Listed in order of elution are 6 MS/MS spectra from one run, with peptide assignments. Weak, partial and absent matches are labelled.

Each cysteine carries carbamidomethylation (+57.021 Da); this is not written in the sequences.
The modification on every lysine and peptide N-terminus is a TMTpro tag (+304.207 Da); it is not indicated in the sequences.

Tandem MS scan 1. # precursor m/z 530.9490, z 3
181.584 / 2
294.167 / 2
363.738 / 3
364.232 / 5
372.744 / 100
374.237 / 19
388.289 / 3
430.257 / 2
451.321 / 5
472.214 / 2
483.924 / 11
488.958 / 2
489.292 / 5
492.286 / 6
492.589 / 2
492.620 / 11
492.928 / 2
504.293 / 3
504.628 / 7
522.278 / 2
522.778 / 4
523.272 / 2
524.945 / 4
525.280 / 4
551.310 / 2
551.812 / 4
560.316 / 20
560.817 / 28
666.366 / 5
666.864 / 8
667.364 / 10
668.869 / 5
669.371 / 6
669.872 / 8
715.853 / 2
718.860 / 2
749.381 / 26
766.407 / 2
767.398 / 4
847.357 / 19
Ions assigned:
mz,ion
451.32,y1
372.74,y3++
430.26,y4++
560.32,y6++
472.21,b1
847.36,b4
364.23,y3-NH3++
551.31,y6-H2O++
749.38,b4-H3PO4
524.95,precursor-H2O+++
294.17,int. HR
525.28,precursor-H2O+++ isotope
560.82,y6++ isotope
Candidate: S(+79.97)PYDHRK
Confidence: about even

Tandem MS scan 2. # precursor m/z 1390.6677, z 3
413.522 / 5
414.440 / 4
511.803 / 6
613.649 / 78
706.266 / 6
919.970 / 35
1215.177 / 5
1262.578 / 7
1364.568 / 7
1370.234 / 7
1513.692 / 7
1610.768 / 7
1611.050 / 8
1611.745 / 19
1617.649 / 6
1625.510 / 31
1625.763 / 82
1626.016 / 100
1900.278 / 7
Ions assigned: none made
Candidate: no confident match

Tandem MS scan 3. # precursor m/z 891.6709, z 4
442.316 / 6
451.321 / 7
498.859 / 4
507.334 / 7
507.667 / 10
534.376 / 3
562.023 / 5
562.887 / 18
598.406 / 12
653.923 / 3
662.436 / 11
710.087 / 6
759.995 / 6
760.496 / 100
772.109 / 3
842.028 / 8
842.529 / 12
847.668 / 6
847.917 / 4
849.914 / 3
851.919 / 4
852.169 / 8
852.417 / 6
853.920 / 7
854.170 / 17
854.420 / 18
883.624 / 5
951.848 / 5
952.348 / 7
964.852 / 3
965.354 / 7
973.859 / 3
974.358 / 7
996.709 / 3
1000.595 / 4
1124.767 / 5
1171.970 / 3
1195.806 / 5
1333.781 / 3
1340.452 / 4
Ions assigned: none made
Candidate: unknown

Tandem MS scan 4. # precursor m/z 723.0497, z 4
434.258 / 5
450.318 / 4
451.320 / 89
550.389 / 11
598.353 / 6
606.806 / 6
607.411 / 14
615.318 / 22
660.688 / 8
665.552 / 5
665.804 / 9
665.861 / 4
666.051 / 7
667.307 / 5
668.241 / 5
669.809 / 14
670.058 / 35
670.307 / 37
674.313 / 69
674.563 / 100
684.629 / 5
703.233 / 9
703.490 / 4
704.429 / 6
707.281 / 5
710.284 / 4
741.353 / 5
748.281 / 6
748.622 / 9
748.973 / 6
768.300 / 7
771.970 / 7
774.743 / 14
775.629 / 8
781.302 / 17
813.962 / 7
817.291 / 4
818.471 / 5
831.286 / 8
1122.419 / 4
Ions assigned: none made
Candidate: no reliable match

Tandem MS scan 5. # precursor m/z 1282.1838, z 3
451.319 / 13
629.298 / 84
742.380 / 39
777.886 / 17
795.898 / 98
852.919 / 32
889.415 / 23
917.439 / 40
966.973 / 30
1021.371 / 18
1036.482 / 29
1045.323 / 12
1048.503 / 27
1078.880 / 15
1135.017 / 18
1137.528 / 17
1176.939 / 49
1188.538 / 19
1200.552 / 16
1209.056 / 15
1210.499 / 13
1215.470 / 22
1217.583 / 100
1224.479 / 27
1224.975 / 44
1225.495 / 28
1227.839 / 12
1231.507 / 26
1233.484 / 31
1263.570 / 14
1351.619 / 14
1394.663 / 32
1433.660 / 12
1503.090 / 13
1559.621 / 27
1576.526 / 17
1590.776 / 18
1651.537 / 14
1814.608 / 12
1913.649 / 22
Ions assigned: none made
Candidate: no peptide assigned

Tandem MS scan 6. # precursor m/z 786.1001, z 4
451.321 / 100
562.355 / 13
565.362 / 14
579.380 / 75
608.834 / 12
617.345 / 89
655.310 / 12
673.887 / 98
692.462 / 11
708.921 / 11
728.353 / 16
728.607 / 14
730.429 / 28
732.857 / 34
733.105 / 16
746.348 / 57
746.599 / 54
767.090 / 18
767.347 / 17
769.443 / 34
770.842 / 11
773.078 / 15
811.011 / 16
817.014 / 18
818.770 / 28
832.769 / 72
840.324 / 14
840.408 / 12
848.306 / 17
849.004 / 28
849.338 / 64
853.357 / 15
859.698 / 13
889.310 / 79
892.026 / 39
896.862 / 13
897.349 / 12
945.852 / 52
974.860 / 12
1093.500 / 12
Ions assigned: none made
Candidate: unknown

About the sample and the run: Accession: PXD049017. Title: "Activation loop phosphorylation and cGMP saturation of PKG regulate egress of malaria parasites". This sample is of Plasmodium falciparum 3D7 origin. The sample: strain: 3D7; material: schizonts; treatment: compound 2 for 2 h then washout for 15 min; extract: phosphopeptides (SMOAC TiO2 and Fe-NTA), high pH reversed-phase fraction; tmt mix: PKG-GFP control, pkg T695A and pkg T695E lines (rapamycin treated), 3 biological x 2 technical replicates; fraction: 4. Proteolysis was carried out with trypsin. Spectra were recorded on Orbitrap Eclipse using CID fragmentation.